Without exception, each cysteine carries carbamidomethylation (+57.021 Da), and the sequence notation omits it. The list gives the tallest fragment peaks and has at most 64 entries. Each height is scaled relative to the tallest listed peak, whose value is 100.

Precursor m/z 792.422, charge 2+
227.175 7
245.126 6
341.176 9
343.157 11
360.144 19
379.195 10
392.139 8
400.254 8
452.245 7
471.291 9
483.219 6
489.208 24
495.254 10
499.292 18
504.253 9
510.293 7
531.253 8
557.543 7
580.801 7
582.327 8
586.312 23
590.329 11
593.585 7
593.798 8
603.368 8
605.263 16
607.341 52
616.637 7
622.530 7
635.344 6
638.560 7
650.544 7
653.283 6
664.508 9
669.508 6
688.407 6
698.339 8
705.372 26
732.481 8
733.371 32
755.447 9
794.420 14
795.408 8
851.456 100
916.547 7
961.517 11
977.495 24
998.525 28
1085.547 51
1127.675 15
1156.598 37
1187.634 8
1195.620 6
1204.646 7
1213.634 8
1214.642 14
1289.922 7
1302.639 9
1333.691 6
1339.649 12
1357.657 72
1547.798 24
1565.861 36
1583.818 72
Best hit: LIGSGASFPFPLYSK [99%]
PTMs: none
Formula: C77H114N16O20
Bonds covered: 9 of 14
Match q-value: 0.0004
Residues the ladder does not order: G3-S4, P9-F10, Y13-K15
Peak labels: 227.175: b2, 245.126: int. FP, 379.195: y3-18, 471.291: a6, 499.292: b6, 510.293: y4, 586.312: b7, 590.329: y5-17, 607.341: y5, 733.371: b8, 851.456: y7, 977.495: b10, 998.525: y8, 1085.547: y9, 1156.598: y10, 1187.634: b12, 1195.620: y11-18, 1213.634: y11, 1339.649: y13-18, 1357.657: y13

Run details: Protein digestion was performed with trypsin. The experiment used timsTOF Pro as its mass spectrometer.